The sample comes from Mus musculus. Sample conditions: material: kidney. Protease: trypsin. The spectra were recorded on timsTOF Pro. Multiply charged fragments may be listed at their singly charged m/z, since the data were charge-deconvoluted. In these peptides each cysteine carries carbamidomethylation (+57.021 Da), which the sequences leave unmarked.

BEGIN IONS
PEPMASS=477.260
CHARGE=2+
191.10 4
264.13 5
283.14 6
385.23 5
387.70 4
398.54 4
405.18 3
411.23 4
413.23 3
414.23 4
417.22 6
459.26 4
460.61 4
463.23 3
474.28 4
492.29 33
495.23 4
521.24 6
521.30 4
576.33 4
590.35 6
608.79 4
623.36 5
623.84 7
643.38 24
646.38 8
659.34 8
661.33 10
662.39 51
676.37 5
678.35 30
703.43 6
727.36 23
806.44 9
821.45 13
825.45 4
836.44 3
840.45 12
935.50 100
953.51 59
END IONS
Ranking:
#1 QYGLK(+86.04)MK, probability 0.85
#2 something else, probability 0.15
Calculated monoisotopic mass: 952.5052 Da; Share of listed intensity explained: 34%; Cleavages seen: 4 of 6; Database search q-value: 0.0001; Protein: Proliferation-associated protein 2G4 (Pa2g4, P50580); Protein's organism: Mus musculus; Neutral mass: 952.505 Da
Fragment annotation: a2 264.13 | y6^2 413.23 | y3-H2O 474.28 | y3 492.29 | b5-NH3 659.34 | y5 662.39 | b5 676.37 | y6 825.45 | parent 953.51